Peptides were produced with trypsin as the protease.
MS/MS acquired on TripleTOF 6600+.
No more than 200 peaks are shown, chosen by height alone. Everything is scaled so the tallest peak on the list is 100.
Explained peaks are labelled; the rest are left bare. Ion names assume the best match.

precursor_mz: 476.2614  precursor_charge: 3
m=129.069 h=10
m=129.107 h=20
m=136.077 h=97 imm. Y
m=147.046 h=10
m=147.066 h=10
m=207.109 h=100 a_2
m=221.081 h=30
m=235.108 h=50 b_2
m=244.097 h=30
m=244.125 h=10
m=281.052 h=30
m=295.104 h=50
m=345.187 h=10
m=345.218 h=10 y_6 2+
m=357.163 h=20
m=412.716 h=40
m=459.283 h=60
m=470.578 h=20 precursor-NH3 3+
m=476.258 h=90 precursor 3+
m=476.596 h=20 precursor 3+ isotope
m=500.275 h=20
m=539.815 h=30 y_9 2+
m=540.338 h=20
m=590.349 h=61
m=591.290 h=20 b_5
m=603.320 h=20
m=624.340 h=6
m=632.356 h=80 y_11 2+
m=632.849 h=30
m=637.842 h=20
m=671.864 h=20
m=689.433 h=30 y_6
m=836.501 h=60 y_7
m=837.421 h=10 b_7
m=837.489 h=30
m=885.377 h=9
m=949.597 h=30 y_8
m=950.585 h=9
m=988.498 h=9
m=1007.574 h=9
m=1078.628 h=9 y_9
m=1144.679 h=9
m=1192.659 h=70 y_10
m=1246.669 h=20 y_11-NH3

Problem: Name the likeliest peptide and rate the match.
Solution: YANELFVSSIKR (prob. 99%)

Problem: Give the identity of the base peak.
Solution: m/z 207.109: a_2, the first 2 residues (YA), charge 1+, minus CO.

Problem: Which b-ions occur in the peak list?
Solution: b2, b5 and b7.

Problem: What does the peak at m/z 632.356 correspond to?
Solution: Identity of m/z 632.356: y_11 2+ - the last 11 residues (ANELFVSSIKR), charge 2+.

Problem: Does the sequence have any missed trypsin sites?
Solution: Missed sites: 1, after K11.